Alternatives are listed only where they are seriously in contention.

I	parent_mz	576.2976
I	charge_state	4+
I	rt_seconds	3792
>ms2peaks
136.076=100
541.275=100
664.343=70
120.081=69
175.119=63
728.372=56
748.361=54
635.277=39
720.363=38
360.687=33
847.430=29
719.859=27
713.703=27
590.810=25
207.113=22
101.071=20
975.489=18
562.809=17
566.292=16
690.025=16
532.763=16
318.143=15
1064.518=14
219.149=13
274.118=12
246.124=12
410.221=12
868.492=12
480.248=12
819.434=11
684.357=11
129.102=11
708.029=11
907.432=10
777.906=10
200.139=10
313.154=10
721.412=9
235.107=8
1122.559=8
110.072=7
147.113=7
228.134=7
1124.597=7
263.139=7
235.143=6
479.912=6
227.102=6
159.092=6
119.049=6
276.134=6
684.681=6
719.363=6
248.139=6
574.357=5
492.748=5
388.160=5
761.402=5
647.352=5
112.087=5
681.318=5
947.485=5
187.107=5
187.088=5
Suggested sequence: YAERDIVQFVPFRDYIDR (almost certain, 99%)
Modifications: none
Formula: C106H156N28O30
Theoretical neutral mass: 2301.1542 Da
Intensity explained: 76%
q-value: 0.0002
Measured neutral mass: 2301.161 Da
Order not shown by the fragments: E3-D5, F12-R13, Y15-D17
Explained peaks:
| m/z | ion |
|---|---|
| 101.071 | Q immonium |
| 112.087 | R-NH3 immonium |
| 120.081 | F immonium |
| 136.076 | Y immonium |
| 175.119 | y1 |
| 200.139 | VQ-CO internal |
| 207.113 | a2 |
| 228.134 | VQ internal |
| 235.107 | b2 |
| 248.139 | QF-CO internal |
| 276.134 | QF internal |
| 318.143 | b5 2+ |
| 492.748 | y7 2+ |
| 532.763 | y8-NH3 2+ |
| 541.275 | y8 2+ |
| 566.292 | y4 |
| 590.810 | y9 2+ |
| 635.277 | b5 |
| 664.343 | y10 2+ |
| 681.318 | y5 |
| 690.025 | y16 3+ |
| 713.703 | y17 3+ |
| 719.363 | y11-H2O 2+ |
| 719.859 | y11-NH3 2+ |
| 720.363 | a6 |
| 728.372 | y11 2+ |
| 748.361 | b6 |
| 777.906 | y12 2+ |
| 819.434 | a7 |
| 847.430 | b7 |
| 975.489 | b8 |
| 1064.518 | b17 2+ |
| 1122.559 | b9 |

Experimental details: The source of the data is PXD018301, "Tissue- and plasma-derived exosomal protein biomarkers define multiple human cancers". The study covers Homo sapiens and Mus musculus. The study profiles the proteome of exosomes and exomeres from cancer cell lines, tissue explants, plasma and other bodily fluids to find pan-exosome markers and cancer-specific exosomal protein biomarkers. Sample conditions: strain: 4T1 (breast cancer cell line); material: exosomes from cell culture supernatant; extract: sequential ultracentrifugation, tryptic digest. Protein digestion was performed with trypsin. Fragmentation method: HCD.